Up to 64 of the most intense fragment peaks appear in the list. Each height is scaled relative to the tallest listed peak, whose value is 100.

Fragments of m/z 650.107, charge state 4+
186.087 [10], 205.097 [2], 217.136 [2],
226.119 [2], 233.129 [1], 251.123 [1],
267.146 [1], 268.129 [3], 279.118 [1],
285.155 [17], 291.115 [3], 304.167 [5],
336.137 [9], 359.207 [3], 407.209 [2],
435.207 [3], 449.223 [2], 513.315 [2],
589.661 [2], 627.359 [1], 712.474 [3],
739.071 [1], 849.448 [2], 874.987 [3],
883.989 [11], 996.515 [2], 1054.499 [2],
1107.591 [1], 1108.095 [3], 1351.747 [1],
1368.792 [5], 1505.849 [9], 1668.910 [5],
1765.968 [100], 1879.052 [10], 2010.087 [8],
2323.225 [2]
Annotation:
712.474: y6
1368.792: y13
1505.849: y14 +H
1668.910: y15 +Y
1765.968: y16 +P
1879.052: y17 +I
2010.087: y18 +M
1107.591: y20(2+) +GF
186.087: b2 +NA
285.155: b3 +V
267.146: b3-H2O
268.129: b3-NH3
205.097: internal GF
251.123: internal FM-CO
279.118: internal FM
304.167: internal VGF
336.137: internal GFM
435.207: internal VGFM
449.223: internal GFMI
Best candidate: NAVVGFMIPYHSAGGLRDTLPLLR
Certainty: 0.90
Close rivals: none found
Mods: none; Theoretical neutral mass: 2596.3948 Da; Bonds covered: 10 of 23; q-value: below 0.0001; Taxon: Sordaria macrospora; Neutral mass: 2596.399 Da

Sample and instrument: Source species: Sordaria macrospora. Recorded for this sample: strain: R19027 (wild type); genotype: wild type; genome: PRJNA391581; material: mycelium; time: 7 days; medium: BMM liquid medium; method: trypsin digestion, pH 8. Peptides were produced with trypsin as the protease.